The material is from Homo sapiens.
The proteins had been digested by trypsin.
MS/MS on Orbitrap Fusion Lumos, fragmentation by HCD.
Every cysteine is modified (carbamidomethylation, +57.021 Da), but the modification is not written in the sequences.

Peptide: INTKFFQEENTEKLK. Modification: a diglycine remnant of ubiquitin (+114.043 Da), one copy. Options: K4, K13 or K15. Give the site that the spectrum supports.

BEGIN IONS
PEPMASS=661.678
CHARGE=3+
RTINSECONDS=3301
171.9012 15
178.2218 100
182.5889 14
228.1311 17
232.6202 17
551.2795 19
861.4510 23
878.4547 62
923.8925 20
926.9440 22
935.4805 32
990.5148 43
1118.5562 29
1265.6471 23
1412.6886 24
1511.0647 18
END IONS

Position of the modification: K4. Written out: INTK(+114.04)FFQEENTEKLK. Putting the modification on K4 matches y9 at 1118.5562, y10 at 1265.6471 and y11 at 1412.6886; putting it on K13 does not. Judged by y9 at 1118.5562, y10 at 1265.6471 and y11 at 1412.6886, the fit is to K4 and not to K15.

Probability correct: 99%
Annotation: y7 = 861.4510, y8 = 990.5148, y9 = 1118.5562, y10 = 1265.6471, y11 = 1412.6886, y13^2 = 878.4547, y14^2 = 935.4805, b2 = 228.1311, y9-17^2 = 551.2795, y14-17^2 = 926.9440